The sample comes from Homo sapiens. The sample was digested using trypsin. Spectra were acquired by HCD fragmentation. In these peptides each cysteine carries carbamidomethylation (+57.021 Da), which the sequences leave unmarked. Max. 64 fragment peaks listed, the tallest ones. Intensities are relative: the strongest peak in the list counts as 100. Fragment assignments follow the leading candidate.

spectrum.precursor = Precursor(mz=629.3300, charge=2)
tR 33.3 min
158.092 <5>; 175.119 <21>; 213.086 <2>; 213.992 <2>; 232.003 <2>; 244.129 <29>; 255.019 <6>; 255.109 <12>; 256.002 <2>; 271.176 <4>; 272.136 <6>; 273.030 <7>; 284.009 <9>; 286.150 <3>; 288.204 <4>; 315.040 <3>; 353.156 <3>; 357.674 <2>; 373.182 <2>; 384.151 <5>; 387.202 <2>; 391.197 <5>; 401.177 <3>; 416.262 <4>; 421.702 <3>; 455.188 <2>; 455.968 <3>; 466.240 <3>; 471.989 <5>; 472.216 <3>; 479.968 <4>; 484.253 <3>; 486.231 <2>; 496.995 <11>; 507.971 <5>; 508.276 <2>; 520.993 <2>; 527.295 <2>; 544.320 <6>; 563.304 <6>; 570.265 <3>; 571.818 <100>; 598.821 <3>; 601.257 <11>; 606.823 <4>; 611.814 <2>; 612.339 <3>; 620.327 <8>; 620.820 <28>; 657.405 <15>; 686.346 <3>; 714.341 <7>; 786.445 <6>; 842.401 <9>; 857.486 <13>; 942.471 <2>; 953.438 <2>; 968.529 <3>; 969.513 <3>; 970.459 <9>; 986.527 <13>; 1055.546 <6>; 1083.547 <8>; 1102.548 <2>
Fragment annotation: 175.119 is y1 +R, 288.204 is y2 +L, 416.262 is y3 +Q, 544.320 is y4 +Q, 657.405 is y5 +L, 786.445 is y6 +E, 857.486 is y7 +A, 986.527 is y8 +E, 571.818 is y9 2+ +R, 272.136 is b2 +DR, 401.177 is b3 +E, 472.216 is b4 +A, 601.257 is b5 +E, 714.341 is b6 +L, 357.674 is b6 2+, 842.401 is b7 +Q, 421.702 is b7 2+, 970.459 is b8 +Q, 1083.547 is b9 +L, 158.092 is y1-NH3, 271.176 is y2-NH3, 527.295 is y4-NH3, 563.304 is y9-NH3 2+, 255.109 is b2-NH3, 384.151 is b3-NH3, 455.188 is b4-NH3, 953.438 is b8-NH3, 373.182 is a3, 686.346 is a6, 942.471 is a8, 1055.546 is a9, 620.327 is p-H2O 2+, 620.820 is p-NH3 2+, 286.150 is internal RE, 486.231 is internal REAE
Peptide matches:
* DREAELQQLR | 0.99
PTMs: none
Molecular formula: C51H88N18O19
Error: -1.5 ppm
Share of listed intensity explained: 71%
Bonds covered: 9 of 9
From protein: Leucine zipper putative tumor suppressor 2 (LZTS2, Q9BRK4)
Protein positions: 335-344
Taxon: Homo sapiens
Stretches of unproven order: none